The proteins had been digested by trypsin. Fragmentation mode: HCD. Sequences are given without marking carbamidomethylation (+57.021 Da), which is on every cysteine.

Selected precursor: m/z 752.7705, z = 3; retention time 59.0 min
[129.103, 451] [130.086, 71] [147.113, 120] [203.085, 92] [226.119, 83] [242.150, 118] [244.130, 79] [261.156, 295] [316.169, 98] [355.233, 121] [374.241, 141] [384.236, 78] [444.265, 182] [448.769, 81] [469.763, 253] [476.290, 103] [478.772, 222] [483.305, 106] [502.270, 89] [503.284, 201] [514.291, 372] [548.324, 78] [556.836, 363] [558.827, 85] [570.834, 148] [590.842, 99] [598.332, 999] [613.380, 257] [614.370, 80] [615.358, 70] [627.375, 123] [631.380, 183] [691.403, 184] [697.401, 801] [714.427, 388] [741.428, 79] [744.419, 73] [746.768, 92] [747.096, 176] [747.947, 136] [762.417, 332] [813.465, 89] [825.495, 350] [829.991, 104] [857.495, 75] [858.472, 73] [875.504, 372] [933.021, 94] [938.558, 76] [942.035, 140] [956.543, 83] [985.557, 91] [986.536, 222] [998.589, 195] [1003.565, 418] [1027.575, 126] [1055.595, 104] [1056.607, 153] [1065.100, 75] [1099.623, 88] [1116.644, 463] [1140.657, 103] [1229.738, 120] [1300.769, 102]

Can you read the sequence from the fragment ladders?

With m/z 752.7705 and charge 3+, the precursor has a neutral mass of 2255.290 Da.

y series | from C-terminus | start H2O + H+ (19.018):
y1 147.113: +128.095 = K
y2 261.156: +114.043 = N
y3 374.241: +113.085 = L/I
y4 503.284: +129.043 = E
y5 631.380: +128.096 = K
y6 762.417: +131.037 = M
y7 875.504: +113.087 = L/I
y8 1003.565: +128.061 = Q
y9 1116.644: +113.079 = L/I
y10 1229.738: +113.094 = L/I
y11 1300.769: +71.031 = A
Between the last y ion and the whole peptide (MH+): 955.53 = a stretch that the mass alone does not identify

b series, read from the N-terminus, starting from a proton (1.007):
b 384.236: +383.229 = a stretch that the mass alone does not identify
b 483.305: +99.069 = V
b 598.332: +115.027 = D
b 697.401: +99.069 = V
b 825.495: +128.094 = K
b 956.543: +131.048 = M
b 1027.575: +71.032 = A
b 1140.657: +113.082 = L/I

The steps fix [383.229]VDVKMALLQLMKELNK, where a mass stands for residues that they leave open. Read L as L or I.

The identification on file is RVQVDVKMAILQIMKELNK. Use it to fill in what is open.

383.229 = RVQ (calculated 383.228)
Calculated mass 2255.286 Da; observed 2255.290 Da.

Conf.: confident, 99%
Fragment assignments:
y1: 147.113
y2: 261.156
y3: 374.241
y4: 503.284
y5: 631.380
y6: 762.417
y7: 875.504
y8: 1003.565
y9: 1116.644
y9++: 558.827
y10: 1229.738
y11: 1300.769
y14++: 829.991
b3: 384.236
b4: 483.305
b5: 598.332
b6: 697.401
b7: 825.495
b8: 956.543
b8++: 478.772
b9: 1027.575
b9++: 514.291
b10: 1140.657
b10++: 570.834
b11++: 627.375
b12++: 691.403
b13++: 747.947
b14++: 813.465
b16++: 942.035
b18++: 1055.595
y1-H2O: 129.103
y1-NH3: 130.086
y2-NH3: 244.130
y7-H2O: 857.495
y7-NH3: 858.472
y8-H2O: 985.557
y8-NH3: 986.536
y9-NH3: 1099.623
b8-H2O++: 469.763
p-H2O+++: 746.768
p-NH3+++: 747.096
int. MA: 203.085
int. LQ: 242.150
int. MAI: 316.169
int. ILQ: 355.233
int. KMAI: 444.265
int. IMKE: 502.270